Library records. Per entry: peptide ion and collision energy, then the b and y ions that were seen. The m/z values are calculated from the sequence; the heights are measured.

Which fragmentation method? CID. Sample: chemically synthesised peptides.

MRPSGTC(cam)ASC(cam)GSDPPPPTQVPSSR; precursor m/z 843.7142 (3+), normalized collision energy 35
288.1489  20 "b2"
395.6704  20 "b7++"
431.1889  20 "b8++"
436.2352  20 "y8++"
446.2358  110 "y4"
472.2337  40 "b4"
484.7616  120 "y9++"
529.2551  10 "b5"
533.2880  150 "y10++"
545.3042  50 "y5"
554.7203  30 "b10++"
581.8144  999 "y11++"
583.2310  140 "b11++"
626.7470  30 "b12++"
630.3028  20 "b6"
639.3279  50 "y12++"
673.3628  30 "y6"
682.8439  10 "y13++"
684.2605  330 "b13++"
711.3546  50 "y14++"
732.7869  90 "b14++"
774.4105  10 "y7"
781.3132  110 "b15++"
790.3334  70 "b7"
791.3699  20 "y15++"
829.8396  20 "b16++"
834.8859  190 "y16++"
861.3705  20 "b8"
870.4045  10 "y17++"
871.4632  50 "y8"
928.8898  10 "b18++"
948.4026  20 "b9"
968.5160  110 "y9"
992.9191  60 "b19++"
1029.4543  20 "y20++"
1042.4534  200 "b20++"
1065.5687  140 "y10"
1072.9705  30 "y21++"
1121.4968  50 "y22++"
1162.6215  230 "y11"
1165.4547  20 "b11"
1252.4867  30 "b12"
1367.5137  370 "b13"
1464.5664  10 "b14"

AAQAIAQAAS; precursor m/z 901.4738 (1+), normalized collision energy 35
342.1772  20 "b4"
455.2613  70 "b5"
526.2984  120 "b6"
560.3038  10 "y6"
654.3569  120 "b7"
725.3940  500 "b8"
759.3995  20 "y8"
796.4312  999 "b9"

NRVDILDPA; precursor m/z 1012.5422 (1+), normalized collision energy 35
485.2467  50 "b4"
598.3307  10 "b5"
711.4148  10 "b6"
826.4418  999 "b7"
923.4945  20 "b8"

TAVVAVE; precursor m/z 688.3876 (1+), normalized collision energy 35
247.1288  10 "y2"
272.1605  40 "b3"
371.2289  80 "b4"
417.2344  70 "y4"
442.2660  470 "b5"
516.3028  30 "y5"
541.3344  999 "b6"

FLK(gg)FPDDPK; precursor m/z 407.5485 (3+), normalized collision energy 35
147.1128  20 "y1"
244.1656  549 "y2"
252.1525  10 "b3++"
261.1598  90 "b2"
286.1397  90 "y5++"
325.6867  130 "b4++"
359.1925  20 "y3"
359.6740  30 "y6++"
374.2130  60 "b5++"
431.7265  190 "b6++"
474.2195  30 "y4"
480.7429  100 "y7++"
489.2400  999 "b7++"
503.2976  60 "b3"
571.2722  170 "y5"
650.3660  150 "b4"
718.3406  30 "y6"

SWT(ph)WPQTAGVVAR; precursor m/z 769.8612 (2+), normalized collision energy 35
246.1561  40 "y2"
274.1186  50 "b2"
286.6794  20 "y6++"
345.2245  60 "y3"
401.2325  999 "y8++"
444.2929  30 "y4"
449.7589  100 "y9++"
455.1326  110 "b3"
501.3144  130 "y5"
542.7985  480 "y10++"
572.3515  70 "y6"
633.3055  50 "y11++"
641.2119  70 "b4"
673.3992  90 "y7"
726.3452  380 "y12++"
738.2647  100 "b5"
801.4577  40 "y8"
866.3233  20 "b6"
898.5105  829 "y9"
967.3710  10 "b7"
1038.4081  20 "b8"
1084.5898  90 "y10"
1095.4296  10 "b9"
1194.4979  10 "b10"
1265.6038  50 "y11"
1293.5664  20 "b11"
1364.6035  30 "b12"

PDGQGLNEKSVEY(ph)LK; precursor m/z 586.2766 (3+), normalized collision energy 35
213.0870  90 "b2"
252.1169  10 "y3++"
260.1969  30 "y2"
270.1085  60 "b3"
316.6382  10 "y4++"
366.1724  10 "y5++"
398.1670  80 "b4"
409.6884  40 "y6++"
455.1885  40 "b5"
470.2302  30 "b9++"
473.7359  140 "y7++"
503.2265  140 "y3"
513.7462  70 "b10++"
538.2572  50 "y8++"
563.2804  50 "b11++"
568.2725  519 "b6"
595.2787  60 "y9++"
627.8017  40 "b12++"
632.2691  160 "y4"
651.8207  50 "y10++"
680.3314  470 "y11++"
682.3155  40 "b7"
731.3375  150 "y5"
744.3607  30 "y12++"
749.3165  70 "b13++"
772.8715  999 "y13++"
805.8585  50 "b14++"
811.3581  70 "b8"
818.3696  360 "y6"
830.3849  749 "y14++"
939.4531  50 "b9"
946.4645  50 "y7"
1026.4851  30 "b10"
1075.5071  20 "y8"
1189.5500  10 "y9"

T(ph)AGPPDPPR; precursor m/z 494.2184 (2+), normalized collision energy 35
175.1190  70 "y1"
242.6293  20 "y4++"
253.0584  160 "b2"
272.1717  30 "y2"
310.0799  190 "b3"
339.6821  999 "y6++"
368.1928  130 "y7++"
369.2245  699 "y3"
403.7114  20 "y8++"
407.1326  40 "b4"
484.2514  60 "y4"
581.3042  30 "y5"
619.2123  350 "b6"
678.3569  330 "y6"
735.3784  140 "y7"
813.3179  40 "b8"